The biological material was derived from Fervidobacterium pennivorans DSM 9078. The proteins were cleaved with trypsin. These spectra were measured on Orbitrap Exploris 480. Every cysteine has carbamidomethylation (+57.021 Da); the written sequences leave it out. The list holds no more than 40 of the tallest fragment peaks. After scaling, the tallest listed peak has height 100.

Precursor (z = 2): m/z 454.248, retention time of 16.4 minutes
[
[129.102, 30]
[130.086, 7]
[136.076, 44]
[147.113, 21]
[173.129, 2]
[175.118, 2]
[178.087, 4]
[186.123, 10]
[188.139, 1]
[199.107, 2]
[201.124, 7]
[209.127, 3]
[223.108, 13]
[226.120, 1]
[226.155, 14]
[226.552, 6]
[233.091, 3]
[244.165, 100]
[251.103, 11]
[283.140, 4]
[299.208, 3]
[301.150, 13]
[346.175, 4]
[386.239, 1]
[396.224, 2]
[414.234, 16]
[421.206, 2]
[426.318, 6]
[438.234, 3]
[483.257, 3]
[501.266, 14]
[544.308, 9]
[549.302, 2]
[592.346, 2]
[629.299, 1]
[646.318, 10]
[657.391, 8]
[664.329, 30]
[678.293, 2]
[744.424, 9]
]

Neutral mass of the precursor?
First m/z − 1.00728, then × 2: 906.481 Da.

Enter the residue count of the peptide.
It contains 8 residues.

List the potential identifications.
{"YSIGKDPK": "confident, 99%"}

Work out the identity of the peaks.
  147.113 y1
  244.165 y2
  544.308 y5
  657.391 y6
  744.424 y7
  251.103 b2
  421.206 b4
  549.302 b5
  664.329 b6
  129.102 y1-H2O
  130.086 y1-NH3
  226.155 y2-H2O
  233.091 b2-H2O
  346.175 b3-H2O
  646.318 b6-H2O
  223.108 a2
  173.129 int(SI-CO)
  186.123 int(GK)
  201.124 int(SI)
  299.208 int(IGK)
  301.150 int(GKD)
  386.239 int(SIGK)
  414.234 int(IGKD)
  136.076 imm(Y)

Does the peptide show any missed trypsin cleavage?
1 skipped, after K5.

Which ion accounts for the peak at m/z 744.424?
The peak at m/z 744.424 is y7: the last 7 residues (SIGKDPK), charge 1+.

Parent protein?
Uncharacterized protein (Ferpe_1343, H9UD27), residues 698 to 705.

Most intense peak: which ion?
m/z 244.165: y2, the last 2 residues (PK), charge 1+.